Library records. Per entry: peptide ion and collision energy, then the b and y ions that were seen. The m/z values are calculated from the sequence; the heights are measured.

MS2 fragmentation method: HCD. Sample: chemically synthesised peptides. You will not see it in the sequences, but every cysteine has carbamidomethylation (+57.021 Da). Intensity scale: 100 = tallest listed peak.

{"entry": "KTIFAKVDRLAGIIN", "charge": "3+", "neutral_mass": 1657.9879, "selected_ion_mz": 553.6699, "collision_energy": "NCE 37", "peak_list": [[133.0608, 100, "y1+"], [650.8904, 57, "b12++"], [707.4324, 33, "b13++"], [246.1448, 15, "y2+"], [1300.7736, 9, "b12+"], [230.1499, 6, "b2+"], [343.2340, 5, "b3+"], [561.3395, 5, "b5+"], [586.8611, 5, "b10++"], [622.3797, 5, "b11++"], [490.3024, 4, "b4+"], [530.3191, 4, "b9++"], [689.4344, 3, "b6+"], [763.9745, 3, "b14++"], [1413.8577, 3, "b13+"], [970.5680, 2, "y9+"]]}

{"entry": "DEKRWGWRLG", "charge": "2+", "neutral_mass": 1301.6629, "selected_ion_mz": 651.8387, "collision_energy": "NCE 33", "peak_list": [[529.8040, 100, "y8++"], [594.3253, 95, "y9++"], [588.3253, 23, "y5+"], [774.4045, 23, "y6+"], [557.7807, 18, "b8++"], [189.1234, 9, "y2+"], [529.2729, 9, "b4+"], [465.7565, 5, "y7++"]]}

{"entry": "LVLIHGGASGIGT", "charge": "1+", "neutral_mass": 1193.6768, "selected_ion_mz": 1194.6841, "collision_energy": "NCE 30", "peak_list": [[756.3635, 100, "y9+"], [576.3868, 58, "b5+"], [326.2438, 52, "b3+"], [1018.6044, 50, "b11+"], [761.4669, 39, "b8+"], [905.5203, 34, "b10+"], [1075.6259, 29, "b12+"], [633.4083, 26, "b6+"], [213.1598, 23, "b2+"], [690.4297, 23, "b7+"], [869.4476, 22, "y10+"], [848.4988, 19, "b9+"], [982.5316, 15, "y11+"], [439.3279, 13, "b4+"], [619.3046, 13, "y8+"], [562.2831, 5, "y7+"]]}

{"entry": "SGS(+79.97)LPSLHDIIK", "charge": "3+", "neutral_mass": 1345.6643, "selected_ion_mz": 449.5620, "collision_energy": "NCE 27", "peak_list": [[461.7715, 100, "y8++"], [922.5356, 19, "y8+"], [147.1128, 18, "y1+"], [825.4828, 15, "y7+"], [145.0608, 14, "b2+"], [518.3135, 14, "y9++"], [625.3668, 9, "y5+"], [488.3079, 7, "y4+"], [313.1870, 6, "y5++"], [413.2451, 6, "y7++"], [260.1969, 5, "y2+"], [738.4509, 5, "y6+"], [312.0591, 4, "b3+"], [373.2809, 4, "y3+"]]}

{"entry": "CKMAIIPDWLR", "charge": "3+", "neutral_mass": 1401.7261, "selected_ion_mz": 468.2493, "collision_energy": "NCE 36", "peak_list": [[686.3621, 100, "y5+"], [474.2823, 73, "y3+"], [589.3093, 46, "y4+"], [604.2946, 40, "b5+"], [175.1190, 27, "y1+"], [491.2105, 26, "b4+"], [343.6847, 16, "y5++"], [420.1734, 12, "b3+"], [289.1329, 11, "b2+"], [288.2030, 8, "y2+"], [717.3786, 2, "b6+"], [799.4461, 1, "y6+"]]}

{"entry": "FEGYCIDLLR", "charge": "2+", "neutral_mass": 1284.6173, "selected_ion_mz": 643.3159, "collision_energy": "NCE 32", "peak_list": [[1009.5135, 100, "y8+"], [789.4287, 55, "y6+"], [277.1183, 40, "b2+"], [629.3981, 26, "y5+"], [516.3140, 25, "y4+"], [334.1397, 24, "b3+"], [401.2871, 22, "y3+"], [952.4921, 14, "y7+"], [1138.5562, 12, "y9+"], [175.1190, 11, "y1+"], [288.2030, 5, "y2+"], [395.2180, 5, "y6++"], [476.7497, 2, "y7++"]]}

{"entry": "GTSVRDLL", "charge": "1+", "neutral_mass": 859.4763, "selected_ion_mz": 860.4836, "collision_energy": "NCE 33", "peak_list": [[616.3049, 100, "b6+"], [501.2780, 60, "b5+"], [729.3890, 37, "b7+"], [516.3140, 16, "y4+"], [615.3824, 12, "y5+"], [345.1768, 9, "b4+"], [702.4145, 9, "y6+"], [246.1084, 7, "b3+"], [159.0764, 2, "b2+"], [360.2129, 2, "y3+"]]}

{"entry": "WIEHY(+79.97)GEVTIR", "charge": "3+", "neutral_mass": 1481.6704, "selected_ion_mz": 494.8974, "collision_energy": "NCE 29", "peak_list": [[648.8029, 100, "y10++"], [389.2507, 49, "y3+"], [527.7395, 44, "y8++"], [592.2608, 35, "y9++"], [488.3191, 29, "y4+"], [674.3832, 22, "y6+"], [917.4128, 20, "y7+"], [175.1190, 12, "y1+"], [288.2030, 11, "y2+"], [995.3658, 9, "b7+"], [617.3617, 7, "y5+"], [244.6632, 4, "y4++"], [809.3018, 4, "b5+"], [1054.4717, 4, "y8+"], [300.1707, 3, "b2+"], [195.1290, 2, "y3++"], [866.3233, 2, "b6+"]]}

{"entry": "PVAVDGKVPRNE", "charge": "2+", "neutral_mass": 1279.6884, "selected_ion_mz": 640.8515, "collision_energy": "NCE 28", "peak_list": [[914.4690, 100, "y8+"], [268.1656, 90, "b3+"], [542.7909, 80, "y10++"], [197.1284, 60, "b2+"], [799.4421, 60, "y7+"], [148.0604, 50, "y1+"], [367.2340, 40, "b4+"], [482.2609, 40, "b5+"], [515.2573, 40, "y4+"], [1013.5374, 40, "y9+"], [1084.5746, 30, "y10+"], [507.2724, 20, "y9++"], [457.7382, 10, "y8++"], [592.3251, 10, "y11++"], [614.3256, 10, "y5+"], [742.4206, 10, "y6+"], [766.4457, 10, "b8+"]]}

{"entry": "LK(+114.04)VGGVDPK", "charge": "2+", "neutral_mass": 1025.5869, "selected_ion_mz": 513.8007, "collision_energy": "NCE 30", "peak_list": [[244.1656, 100, "y2+"], [671.3723, 35, "y7+"], [783.4359, 20, "b7+"], [572.3038, 16, "y6+"], [356.2292, 15, "b2+"], [455.2976, 13, "b3+"], [147.1128, 6, "y1+"], [457.2587, 5, "y8++"], [668.4090, 3, "b6+"], [913.5101, 3, "y8+"], [359.1925, 2, "y3+"], [512.3191, 2, "b4+"], [515.2824, 2, "y5+"], [569.3406, 1, "b5+"]]}